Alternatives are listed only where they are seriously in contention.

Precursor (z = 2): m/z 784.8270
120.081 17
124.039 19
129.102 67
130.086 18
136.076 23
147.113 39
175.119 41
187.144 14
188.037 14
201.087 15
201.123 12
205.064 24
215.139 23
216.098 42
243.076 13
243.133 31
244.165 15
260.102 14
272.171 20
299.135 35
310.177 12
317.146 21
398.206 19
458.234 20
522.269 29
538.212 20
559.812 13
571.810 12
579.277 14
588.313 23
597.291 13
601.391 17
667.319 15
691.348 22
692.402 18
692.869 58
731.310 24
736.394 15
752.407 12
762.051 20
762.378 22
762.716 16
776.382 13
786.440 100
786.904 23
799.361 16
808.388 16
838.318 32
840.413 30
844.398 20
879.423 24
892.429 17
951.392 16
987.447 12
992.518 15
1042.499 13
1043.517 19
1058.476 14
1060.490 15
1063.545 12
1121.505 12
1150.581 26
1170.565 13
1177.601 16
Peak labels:
ion	m/z
y1	175.119
b2	205.064
y4	458.234
y7	838.318
b9	951.392
y10	1121.505
Best candidate: GM(ox)DQGLLGM(diox)C(cam)PGER
Reliability: 40%

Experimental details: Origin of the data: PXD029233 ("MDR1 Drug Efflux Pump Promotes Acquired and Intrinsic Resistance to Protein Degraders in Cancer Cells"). The sample comes from Homo sapiens. Experimental condition: strain: SUM159; material: cancer cells; resistance: MZ1-resistant; extract: total proteome. Protein cleavage by trypsin. Fragmentation was done with HCD.